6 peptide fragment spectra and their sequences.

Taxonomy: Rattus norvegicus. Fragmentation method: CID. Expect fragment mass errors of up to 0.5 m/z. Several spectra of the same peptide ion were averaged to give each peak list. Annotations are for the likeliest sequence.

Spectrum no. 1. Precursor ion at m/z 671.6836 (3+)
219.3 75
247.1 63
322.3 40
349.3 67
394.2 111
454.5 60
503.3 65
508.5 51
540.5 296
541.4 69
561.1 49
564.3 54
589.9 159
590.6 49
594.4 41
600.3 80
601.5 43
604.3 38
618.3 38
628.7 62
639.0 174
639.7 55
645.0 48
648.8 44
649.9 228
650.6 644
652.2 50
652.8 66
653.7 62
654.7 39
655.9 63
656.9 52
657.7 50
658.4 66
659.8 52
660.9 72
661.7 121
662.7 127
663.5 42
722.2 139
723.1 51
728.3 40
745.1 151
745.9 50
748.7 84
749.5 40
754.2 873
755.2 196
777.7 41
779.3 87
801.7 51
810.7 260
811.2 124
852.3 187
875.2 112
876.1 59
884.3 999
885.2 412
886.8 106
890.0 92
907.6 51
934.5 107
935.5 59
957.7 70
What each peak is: [(884.3, "y_16(2+)"), (754.2, "y_14(2+)"), (540.5, "y_10(2+)"), (810.7, "y_15(2+)"), (639.0, "y_17(3+)"), (589.9, "y_16(3+)"), (745.1, "y_14-H2O(2+)"), (661.7, "y_12(2+)"), (394.2, "b_3"), (934.5, "b_8"), (779.3, "y_7"), (957.7, "y_17(2+)"), (247.1, "b_2"), (935.5, "b_8 iso1"), (907.6, "y_8"), (604.3, "b_5")]
Best match: VFFLPSKDGDKDVM[+15.9949]ITGK
Match probability: 99%
Order not fixed by the main ion series: K7-D8, G9-D10, D12-K18

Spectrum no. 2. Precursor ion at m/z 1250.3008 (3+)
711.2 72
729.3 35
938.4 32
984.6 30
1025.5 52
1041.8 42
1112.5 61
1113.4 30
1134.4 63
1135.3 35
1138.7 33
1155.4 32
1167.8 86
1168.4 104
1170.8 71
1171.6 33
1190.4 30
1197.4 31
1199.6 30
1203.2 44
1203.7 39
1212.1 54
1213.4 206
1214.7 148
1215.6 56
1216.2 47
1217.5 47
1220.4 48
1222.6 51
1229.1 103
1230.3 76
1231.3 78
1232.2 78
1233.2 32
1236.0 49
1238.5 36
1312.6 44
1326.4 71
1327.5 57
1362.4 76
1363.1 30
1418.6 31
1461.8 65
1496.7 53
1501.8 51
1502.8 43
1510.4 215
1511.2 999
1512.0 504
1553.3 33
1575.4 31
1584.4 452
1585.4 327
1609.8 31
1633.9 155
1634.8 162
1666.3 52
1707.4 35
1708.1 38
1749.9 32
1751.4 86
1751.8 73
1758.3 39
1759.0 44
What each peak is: [(1511.2, "y_29(2+)"), (1584.4, "y_30(2+)"), (1213.4, "y_12"), (1633.9, "y_31(2+)"), (1167.8, "y_33(3+)"), (1326.4, "y_13"), (1112.5, "y_11"), (1327.5, "y_13 iso1"), (1212.1, "b_22(2+)"), (1496.7, "y_15"), (1666.3, "b_31(2+)"), (1025.5, "y_10"), (1312.6, "y_25(2+)"), (1758.3, "b_33(2+)"), (729.3, "b_6"), (1707.4, "y_32(2+)"), (938.4, "y_9"), (1155.4, "b_21(2+)"), (1418.6, "y_27(2+)"), (1609.8, "y_16"), (984.6, "y_19(2+)"), (1113.4, "y_11 iso1")]
Best match: TFSFVM[+15.9949]PSLVDEIALDKDDLGLITSSQSAAYAISK
Match probability: 99%
Order not fixed by the main ion series: T1-F2, P7-S8, L9-V10, D11-D16, K17-D19, Q27-Y31, A32-I33, S34-K35

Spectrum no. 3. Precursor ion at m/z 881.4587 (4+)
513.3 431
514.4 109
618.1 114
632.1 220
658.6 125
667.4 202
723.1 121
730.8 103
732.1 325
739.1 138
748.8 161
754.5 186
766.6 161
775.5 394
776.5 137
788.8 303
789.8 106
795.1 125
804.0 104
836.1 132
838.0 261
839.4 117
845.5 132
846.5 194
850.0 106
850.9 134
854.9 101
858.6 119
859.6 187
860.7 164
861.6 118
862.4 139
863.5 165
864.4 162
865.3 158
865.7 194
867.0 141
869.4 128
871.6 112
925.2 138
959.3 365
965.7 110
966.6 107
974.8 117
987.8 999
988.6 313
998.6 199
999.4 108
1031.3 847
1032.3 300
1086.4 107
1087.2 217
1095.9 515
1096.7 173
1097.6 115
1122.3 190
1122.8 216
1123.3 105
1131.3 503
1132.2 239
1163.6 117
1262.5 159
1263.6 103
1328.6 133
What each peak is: [(987.8, "y_20(2+)"), (1031.3, "y_21(2+)"), (1095.9, "y_22(2+)"), (1131.3, "y_23(2+)"), (513.3, "y_5"), (775.5, "b_14(2+)"), (959.3, "y_19(2+)"), (732.1, "b_13(2+)"), (788.8, "y_16(2+)"), (838.0, "y_17(2+)"), (632.1, "b_11(2+)"), (667.4, "b_12(2+)"), (1262.5, "b_11"), (925.2, "b_17(2+)"), (739.1, "y_15(2+)"), (1163.6, "b_10"), (974.8, "b_18(2+)"), (514.4, "y_5 iso1"), (804.0, "b_15(2+)"), (1263.6, "b_11 iso1")]
Best match: SYLNAHGSFWVAESGNQVVGIVAALPVKDPPSGR
Match probability: 90%
Order not fixed by the main ion series: S1-W10, N16-Q17, G20-D29, P30-R34

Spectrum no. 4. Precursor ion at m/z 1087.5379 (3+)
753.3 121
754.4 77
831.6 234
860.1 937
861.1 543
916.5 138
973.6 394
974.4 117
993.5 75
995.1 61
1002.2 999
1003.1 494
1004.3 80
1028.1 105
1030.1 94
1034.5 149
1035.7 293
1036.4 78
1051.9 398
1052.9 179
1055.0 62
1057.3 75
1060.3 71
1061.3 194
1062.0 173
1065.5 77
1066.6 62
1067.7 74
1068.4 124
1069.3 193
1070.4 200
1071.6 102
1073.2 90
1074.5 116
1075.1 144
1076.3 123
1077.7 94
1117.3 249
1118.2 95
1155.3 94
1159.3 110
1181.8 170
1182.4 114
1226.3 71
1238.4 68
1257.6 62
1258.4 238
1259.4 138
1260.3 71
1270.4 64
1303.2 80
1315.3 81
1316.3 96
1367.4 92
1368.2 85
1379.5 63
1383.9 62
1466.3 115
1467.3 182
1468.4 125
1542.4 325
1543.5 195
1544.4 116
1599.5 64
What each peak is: [(1002.2, "y_19(2+)"), (860.1, "y_16(2+)"), (1051.9, "y_20(2+)"), (973.6, "y_18(2+)"), (1035.7, "b_19(2+)"), (1117.3, "y_21(2+)"), (1258.4, "b_11"), (831.6, "y_15(2+)"), (1181.8, "y_22(2+)"), (1259.4, "b_11 iso1"), (916.5, "y_17(2+)"), (1367.4, "y_25(2+)"), (1238.4, "y_23(2+)")]
Best match: VEGELEELEMVGNLGPEEDLADILHGPSLR
Match probability: 90%
Order not fixed by the main ion series: V1-L5, P16-D19, L20-R30

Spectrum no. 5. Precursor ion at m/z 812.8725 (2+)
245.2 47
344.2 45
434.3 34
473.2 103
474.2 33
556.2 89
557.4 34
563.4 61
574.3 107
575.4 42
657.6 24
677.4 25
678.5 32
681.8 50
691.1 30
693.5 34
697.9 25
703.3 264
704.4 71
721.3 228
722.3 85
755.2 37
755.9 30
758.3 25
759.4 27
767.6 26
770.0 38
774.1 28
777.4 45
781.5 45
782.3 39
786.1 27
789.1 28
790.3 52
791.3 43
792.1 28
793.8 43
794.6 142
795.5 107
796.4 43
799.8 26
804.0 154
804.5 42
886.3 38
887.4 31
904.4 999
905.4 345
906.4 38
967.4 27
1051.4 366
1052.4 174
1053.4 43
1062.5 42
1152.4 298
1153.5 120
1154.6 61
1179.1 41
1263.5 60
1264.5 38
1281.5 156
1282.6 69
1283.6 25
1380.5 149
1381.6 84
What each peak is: [(904.4, "y_8"), (1051.4, "y_9"), (905.4, "y_8 iso1"), (1152.4, "y_10"), (703.3, "b_6-H2O"), (721.3, "b_6"), (1052.4, "y_9 iso1"), (1281.5, "y_11"), (804.0, "precursor-H2O(2+)"), (1380.5, "y_12"), (1153.5, "y_10 iso1"), (574.3, "b_5"), (473.2, "b_4"), (556.2, "b_5-H2O"), (722.3, "b_6 iso1"), (1381.6, "y_12 iso1"), (704.4, "b_6-H2O iso1"), (1282.6, "y_11 iso1"), (563.4, "y_5"), (1263.5, "y_11-H2O"), (245.2, "b_2"), (344.2, "b_3"), (575.4, "b_5 iso1"), (1062.5, "b_9"), (886.3, "y_8-H2O"), (434.3, "y_4"), (474.2, "b_4 iso1")]
Best match: PFVETFPEDEEASK
Match probability: 99%
Order not fixed by the main ion series: P1-F2, P7-D9, E11-K14

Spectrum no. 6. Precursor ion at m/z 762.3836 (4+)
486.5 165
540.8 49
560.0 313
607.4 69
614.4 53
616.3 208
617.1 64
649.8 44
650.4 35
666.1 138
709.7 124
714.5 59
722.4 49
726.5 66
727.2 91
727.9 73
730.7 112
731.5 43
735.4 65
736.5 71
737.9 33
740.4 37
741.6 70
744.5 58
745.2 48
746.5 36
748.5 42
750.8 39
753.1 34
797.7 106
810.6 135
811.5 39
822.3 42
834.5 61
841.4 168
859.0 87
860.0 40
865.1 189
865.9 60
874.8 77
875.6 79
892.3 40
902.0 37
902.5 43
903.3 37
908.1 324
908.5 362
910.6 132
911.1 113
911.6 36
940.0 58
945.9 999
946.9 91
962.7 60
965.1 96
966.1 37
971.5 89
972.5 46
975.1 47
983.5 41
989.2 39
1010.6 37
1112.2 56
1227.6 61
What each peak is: [(945.9, "y_24(3+)"), (908.5, "b_16(2+)"), (908.1, "y_23(3+)"), (560.0, "y_9(2+)"), (616.3, "y_10(2+)"), (865.1, "y_22(3+)"), (841.4, "y_21(3+)"), (486.5, "y_8(2+)"), (666.1, "y_11(2+)"), (810.6, "y_13(2+)"), (910.6, "y_15(2+)"), (730.7, "y_12(2+)"), (797.7, "y_20(3+)"), (965.1, "b_17(2+)"), (971.5, "y_8"), (859.0, "b_15(2+)"), (1227.6, "b_11"), (714.5, "b_13(2+)"), (975.1, "y_16(2+)"), (972.5, "y_8 iso1")]
Best match: VLIEAMVDRAEAEC[+57.0215]EVLFPGYTHLQR
Match probability: 99%
Order not fixed by the main ion series: V1-L2, V7-A10, A12-E13, P19-R26